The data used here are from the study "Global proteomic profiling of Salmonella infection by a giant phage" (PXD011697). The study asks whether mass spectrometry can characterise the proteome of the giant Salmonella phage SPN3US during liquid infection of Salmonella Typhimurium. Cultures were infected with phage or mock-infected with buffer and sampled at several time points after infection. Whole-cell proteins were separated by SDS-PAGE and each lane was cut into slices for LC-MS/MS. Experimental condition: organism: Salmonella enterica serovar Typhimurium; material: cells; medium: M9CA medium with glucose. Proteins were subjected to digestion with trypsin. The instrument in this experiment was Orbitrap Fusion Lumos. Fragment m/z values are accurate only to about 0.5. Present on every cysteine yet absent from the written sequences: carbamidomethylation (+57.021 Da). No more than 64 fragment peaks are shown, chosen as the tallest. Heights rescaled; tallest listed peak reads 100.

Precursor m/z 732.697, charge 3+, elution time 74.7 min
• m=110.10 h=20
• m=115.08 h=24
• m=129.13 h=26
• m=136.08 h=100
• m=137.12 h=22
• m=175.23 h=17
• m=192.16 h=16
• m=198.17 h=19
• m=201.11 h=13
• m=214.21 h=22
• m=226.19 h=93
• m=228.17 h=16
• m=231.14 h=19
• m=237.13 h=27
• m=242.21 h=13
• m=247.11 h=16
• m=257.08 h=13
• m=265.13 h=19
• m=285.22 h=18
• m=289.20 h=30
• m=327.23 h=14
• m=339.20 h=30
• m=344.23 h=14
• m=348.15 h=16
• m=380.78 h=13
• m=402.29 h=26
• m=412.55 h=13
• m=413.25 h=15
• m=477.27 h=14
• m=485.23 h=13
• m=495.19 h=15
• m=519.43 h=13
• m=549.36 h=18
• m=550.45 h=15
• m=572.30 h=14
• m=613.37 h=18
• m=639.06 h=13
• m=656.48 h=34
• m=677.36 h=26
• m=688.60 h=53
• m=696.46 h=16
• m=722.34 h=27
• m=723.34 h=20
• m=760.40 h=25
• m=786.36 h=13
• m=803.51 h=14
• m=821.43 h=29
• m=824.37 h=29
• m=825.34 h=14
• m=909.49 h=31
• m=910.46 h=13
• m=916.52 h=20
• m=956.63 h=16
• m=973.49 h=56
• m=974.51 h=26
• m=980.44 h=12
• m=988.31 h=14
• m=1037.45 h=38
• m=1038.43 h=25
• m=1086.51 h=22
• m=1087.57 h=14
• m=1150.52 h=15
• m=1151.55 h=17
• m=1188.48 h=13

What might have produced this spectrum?
1. YTTEINVPQIGGVM[Oxidation]QM[Oxidation]LGGR (confident)

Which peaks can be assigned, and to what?
immonium Y 136.08
y1 175.23
a2 237.13
b2-H2O 247.11
b2 265.13
y3 289.20
y6^2 339.20
b3-H2O 348.15
y4 402.29
b4-H2O 477.27
b4 495.19
y10^2 519.43
y5 549.36
y6 677.36
y13^2 688.60
b6 722.34
b14^2 760.40
b7 821.43
y7 824.37
y7 iso1 825.34
y9 980.44
y10 1037.45
y10 iso1 1038.43
y11 1150.52

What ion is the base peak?
m/z 136.08: immonium Y, the immonium ion of tyrosine.

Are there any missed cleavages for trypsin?
Count: 0.